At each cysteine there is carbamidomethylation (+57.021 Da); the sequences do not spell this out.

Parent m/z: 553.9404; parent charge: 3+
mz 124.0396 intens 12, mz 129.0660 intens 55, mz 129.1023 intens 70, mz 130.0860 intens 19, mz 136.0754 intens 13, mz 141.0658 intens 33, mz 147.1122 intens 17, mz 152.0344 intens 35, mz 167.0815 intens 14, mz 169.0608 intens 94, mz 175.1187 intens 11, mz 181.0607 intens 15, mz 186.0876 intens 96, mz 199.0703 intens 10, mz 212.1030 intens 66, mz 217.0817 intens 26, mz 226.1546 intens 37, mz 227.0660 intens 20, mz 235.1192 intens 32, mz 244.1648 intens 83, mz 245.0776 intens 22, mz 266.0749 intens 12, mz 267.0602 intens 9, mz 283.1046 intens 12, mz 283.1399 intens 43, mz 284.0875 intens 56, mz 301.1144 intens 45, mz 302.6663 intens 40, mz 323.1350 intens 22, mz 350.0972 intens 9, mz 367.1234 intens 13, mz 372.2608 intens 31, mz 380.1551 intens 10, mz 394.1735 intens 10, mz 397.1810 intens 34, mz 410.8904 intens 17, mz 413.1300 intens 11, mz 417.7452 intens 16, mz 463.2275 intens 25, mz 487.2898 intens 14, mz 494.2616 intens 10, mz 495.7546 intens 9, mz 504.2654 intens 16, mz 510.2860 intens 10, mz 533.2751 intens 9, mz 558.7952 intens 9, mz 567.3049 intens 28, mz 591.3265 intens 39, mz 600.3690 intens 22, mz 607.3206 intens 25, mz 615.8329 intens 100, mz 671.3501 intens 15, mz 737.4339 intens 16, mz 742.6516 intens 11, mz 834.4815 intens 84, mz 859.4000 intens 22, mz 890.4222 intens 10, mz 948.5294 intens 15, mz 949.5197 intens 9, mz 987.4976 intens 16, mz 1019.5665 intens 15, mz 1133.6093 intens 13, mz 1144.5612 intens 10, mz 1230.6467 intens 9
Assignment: GQDEPNANPHLDKPK
Match probability: 0.99
Alternatives: none in contention
Mods: none
Error: -1.1 ppm
Backbone bonds with an ion: 13 of 14
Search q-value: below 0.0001
Protein: Myoferlin (EmuJ_000825200, A0A068YBK7)
Organism: Echinococcus multilocularis
Neutral mass: 1658.799 Da
Explained peaks:
147.11: y(1)
244.16: y(2)
372.26: y(3)
487.29: y(4)
600.37: y(5)
737.43: y(6)
834.48: y(7)
417.75: y(7)^2
948.53: y(8)
1019.57: y(9)
510.29: y(9)^2
1133.61: y(10)
567.30: y(10)^2
1230.65: y(11)
615.83: y(11)^2
186.09: b(2)
301.11: b(3)
129.10: y(1)-18
130.09: y(1)-17
226.15: y(2)-18
558.80: y(10)-17^2
607.32: y(11)-17^2
671.35: y(12)-18^2
169.06: b(2)-17
283.10: b(3)-18
284.09: b(3)-17
413.13: b(4)-17
212.10: int PN
217.08: int DE-28
227.07: int DE-18
235.12: int PH
245.08: int DE
283.14: int PNA
397.18: int PNAN
463.23: int PHLD
591.33: int PHLDK

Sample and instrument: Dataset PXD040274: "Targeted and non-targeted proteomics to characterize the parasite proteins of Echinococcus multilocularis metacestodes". Source organism: Echinococcus multilocularis. Sample details: material: metacestode vesicle tissue; method: nanoLC C18, Q Exactive, data-dependent label-free. Enzyme used for proteolysis: trypsin. The method of fragmentation was HCD.